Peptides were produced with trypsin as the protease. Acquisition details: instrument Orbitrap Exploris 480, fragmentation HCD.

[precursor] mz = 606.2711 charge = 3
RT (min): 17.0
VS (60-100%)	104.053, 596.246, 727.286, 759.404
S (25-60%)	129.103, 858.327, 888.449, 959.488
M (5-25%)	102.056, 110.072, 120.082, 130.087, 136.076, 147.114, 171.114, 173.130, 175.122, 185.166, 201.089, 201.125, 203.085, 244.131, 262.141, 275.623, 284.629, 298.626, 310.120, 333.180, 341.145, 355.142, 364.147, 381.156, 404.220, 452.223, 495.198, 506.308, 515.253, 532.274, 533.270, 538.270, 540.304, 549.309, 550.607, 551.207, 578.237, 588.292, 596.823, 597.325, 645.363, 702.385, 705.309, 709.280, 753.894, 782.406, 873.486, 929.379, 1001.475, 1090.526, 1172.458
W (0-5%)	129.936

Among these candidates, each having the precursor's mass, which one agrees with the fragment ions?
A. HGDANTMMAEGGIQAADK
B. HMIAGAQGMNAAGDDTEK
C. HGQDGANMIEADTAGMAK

A; HGDANTMMAEGGIQAADK.

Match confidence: almost certain, 99%
Fragment matches: {"immonium M": 104.053, "b7+": 727.286, "b6+": 596.246, "y8+": 759.404, "y1-H2O+": 129.103, "b8+": 858.327, "y10+": 959.488, "y9+": 888.449, "y11+": 1090.526, "b6-H2O+": 578.237, "y7+": 702.385, "b7-H2O+": 709.280, "y4+": 404.220, "y1+": 147.114, "immonium E": 102.056, "b5+": 495.198, "y5+": 532.274, "y5-NH3+": 515.253, "b6++": 298.626, "b9+": 929.379, "b7-H2O++": 355.142, "y2+": 262.141, "internal AE": 201.089, "b4+": 381.156, "y3+": 333.180, "y6+": 645.363, "internal MA": 203.085, "immonium H": 110.072, "b12+": 1172.458, "b7++": 364.147, "b3+": 310.120, "internal GI": 171.114, "y2-H2O+": 244.131, "y1-NH3+": 130.087}